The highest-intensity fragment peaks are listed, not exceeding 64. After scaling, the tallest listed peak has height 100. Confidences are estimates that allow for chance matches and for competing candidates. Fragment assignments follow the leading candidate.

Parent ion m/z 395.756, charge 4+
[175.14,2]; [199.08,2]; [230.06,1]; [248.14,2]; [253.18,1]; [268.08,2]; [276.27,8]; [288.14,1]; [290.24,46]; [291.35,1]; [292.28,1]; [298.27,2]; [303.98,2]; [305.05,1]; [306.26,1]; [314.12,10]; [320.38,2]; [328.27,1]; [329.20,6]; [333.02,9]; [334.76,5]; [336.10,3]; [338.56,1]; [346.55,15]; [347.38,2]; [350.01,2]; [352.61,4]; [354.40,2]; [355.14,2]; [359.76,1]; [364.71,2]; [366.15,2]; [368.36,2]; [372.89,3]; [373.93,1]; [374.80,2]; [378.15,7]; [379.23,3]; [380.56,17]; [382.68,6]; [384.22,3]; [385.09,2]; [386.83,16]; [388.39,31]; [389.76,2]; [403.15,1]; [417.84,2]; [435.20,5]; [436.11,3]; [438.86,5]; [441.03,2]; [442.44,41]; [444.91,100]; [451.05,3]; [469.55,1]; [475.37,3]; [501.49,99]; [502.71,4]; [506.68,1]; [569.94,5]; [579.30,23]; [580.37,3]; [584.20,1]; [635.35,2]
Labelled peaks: 435.20 -> y3 | 388.39 -> y6^2+ | 444.91 -> y7^2+ | 501.49 -> y8^2+ | 569.94 -> y9^2+ | 380.56 -> y9^3+ | 329.20 -> b1 | 442.44 -> b2 | 579.30 -> b3 | 290.24 -> b3^2+ | 346.55 -> b4^2+ | 438.86 -> b6^2+ | 580.37 -> b3 M+1
Peptide candidates:
  (+229.16)-VLHLLALRPYR	very high
Modifications: a TMT 6/10/11-plex tag on the N-terminus
Elemental formula: C72[13C]4H127N20[15N]O15
Calculated mass: 1578.9925 Da
Backbone bonds with an ion: 7 of 10
Organism: Homo sapiens
Observed mass: 1578.995 Da

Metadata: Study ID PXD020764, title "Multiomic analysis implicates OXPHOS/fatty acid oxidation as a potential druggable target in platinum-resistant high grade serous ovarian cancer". This sample is of Homo sapiens origin. Sample details: material: cells; health: high grade serous ovarian cancer; extract: acetyl-lysine peptide enrichment (acetylome); multiplexed conditions: cell line pairs (platinum-sensitive and resistant), carboplatin 8 h, 24 h or vehicle, plus bridge channel. Digestion protease: trypsin. Acquisition: CID on Orbitrap Fusion. Fragments were measured at unit resolution, so match them within 0.5 m/z.